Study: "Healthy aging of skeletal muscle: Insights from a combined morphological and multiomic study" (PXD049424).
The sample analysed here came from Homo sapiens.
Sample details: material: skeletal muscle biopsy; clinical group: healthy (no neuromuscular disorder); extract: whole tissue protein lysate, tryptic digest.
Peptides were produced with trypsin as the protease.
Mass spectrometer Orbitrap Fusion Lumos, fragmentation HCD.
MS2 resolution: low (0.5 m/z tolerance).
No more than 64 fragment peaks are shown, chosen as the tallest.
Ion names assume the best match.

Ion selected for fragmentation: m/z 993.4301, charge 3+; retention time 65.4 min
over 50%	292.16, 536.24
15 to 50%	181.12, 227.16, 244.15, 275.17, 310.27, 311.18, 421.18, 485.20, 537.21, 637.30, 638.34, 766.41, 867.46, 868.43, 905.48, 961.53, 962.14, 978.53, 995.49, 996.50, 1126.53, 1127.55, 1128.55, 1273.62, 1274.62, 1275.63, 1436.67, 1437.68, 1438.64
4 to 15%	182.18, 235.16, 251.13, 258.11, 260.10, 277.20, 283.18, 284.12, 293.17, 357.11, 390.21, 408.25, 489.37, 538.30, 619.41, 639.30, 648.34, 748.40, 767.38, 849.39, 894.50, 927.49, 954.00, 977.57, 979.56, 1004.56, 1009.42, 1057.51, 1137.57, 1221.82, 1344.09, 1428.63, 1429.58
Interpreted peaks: b2-NH3 275.17, b2 292.16, y2 310.27, b3 421.18, b4 or y4 536.24, y5-H2O 619.41, y5 637.30, y6-H2O 748.40, y6 766.41, y7-H2O 849.39, y7 867.46, y7 M+1 868.43, y15²⁺ 961.53, y8-H2O 977.57, y8 995.49, y8 M+1 996.50, b8 1057.51, y9 1126.53, y10 1273.62, y21²⁺ 1344.09, y11 1436.67, y11 M+1 1437.68
Rank 1: YQEDFENMKDQ[Deamidated]IYFMQTETPEYK
Chance of being right: 0.60
Other possibilities: YQEDFEN[Deamidated]MKDQIYFMQTETPEYK (0.20); YQEDFENMKDQIYFMQ[Deamidated]TETPEYK (0.10)
The doubt is over which residue is modified.
Protein: Nebulin (NEB, P20929); Species: Homo sapiens; Precursor neutral mass: 2977.268 Da